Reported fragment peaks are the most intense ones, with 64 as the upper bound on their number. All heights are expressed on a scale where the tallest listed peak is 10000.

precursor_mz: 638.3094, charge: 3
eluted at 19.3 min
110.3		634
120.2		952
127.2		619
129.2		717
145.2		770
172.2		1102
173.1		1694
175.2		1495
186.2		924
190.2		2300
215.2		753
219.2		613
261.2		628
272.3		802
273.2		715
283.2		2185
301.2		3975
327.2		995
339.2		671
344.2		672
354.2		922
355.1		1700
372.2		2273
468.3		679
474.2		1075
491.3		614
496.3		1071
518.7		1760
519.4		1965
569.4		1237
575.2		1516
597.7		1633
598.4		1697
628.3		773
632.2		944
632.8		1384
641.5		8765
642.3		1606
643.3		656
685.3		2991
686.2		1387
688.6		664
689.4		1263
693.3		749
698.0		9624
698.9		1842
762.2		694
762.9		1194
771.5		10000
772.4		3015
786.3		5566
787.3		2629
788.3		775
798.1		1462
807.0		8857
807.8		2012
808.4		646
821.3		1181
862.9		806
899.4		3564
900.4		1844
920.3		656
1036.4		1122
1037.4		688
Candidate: N[+0.9840]GQAFLSGTHLTGGGAMHR
Certainty: 95%
Mods: deamidation on N1; Chemical formula: C80H125N27O26S; Monoisotopic mass: 1911.9010 Da; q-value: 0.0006; Protein's organism: Drosophila melanogaster; Neutral mass: 1911.906 Da; Order taken from the database: N1-G2, H10-L11, G14-H18
Marked peaks:
110.3		634 unknown
120.2		952 Imm-F
127.2		619 unknown
129.2		717 unknown
145.2		770 a2
172.2		1102 unknown
173.1		1694 b2
175.2		1495 y1
186.2		924 unknown
190.2		2300 unknown
215.2		753 unknown
219.2		613 unknown
261.2		628 unknown
272.3		802 unknown
273.2		715 unknown
283.2		2185 b3-H2O
301.2		3975 b3
327.2		995 unknown
339.2		671 unknown
344.2		672 a4
354.2		922 b4-H2O
355.1		1700 b4-NH3
372.2		2273 b4
468.3		679 unknown
474.2		1075 unknown
491.3		614 a5
496.3		1071 y4-H2O
518.7		1760 y10++
519.4		1965 unknown
569.4		1237 y11++
575.2		1516 unknown
597.7		1633 y12++
598.4		1697 unknown
628.3		773 y6
632.2		944 unknown
632.8		1384 unknown
641.5		8765 y13++
642.3		1606 unknown
643.3		656 unknown
685.3		2991 y7
686.2		1387 y7 isotope
688.6		664 unknown
689.4		1263 unknown
693.3		749 unknown
698.0		9624 y14++
698.9		1842 unknown
762.2		694 unknown
762.9		1194 unknown
771.5		10000 y15++
772.4		3015 unknown
786.3		5566 y8
787.3		2629 y8 isotope
788.3		775 unknown
798.1		1462 unknown
807.0		8857 y16++
807.8		2012 unknown
808.4		646 unknown
821.3		1181 unknown
862.9		806 unknown
899.4		3564 y9 or y18++
900.4		1844 unknown
920.3		656 unknown
1036.4		1122 y10
1037.4		688 y10 isotope

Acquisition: The study covers Drosophila melanogaster and Homo sapiens. Conditions of this sample: strain: S2. Proteins were digested with trypsin. Acquisition instrument: Orbitrap Fusion. Expect fragment mass errors of up to 0.5 m/z.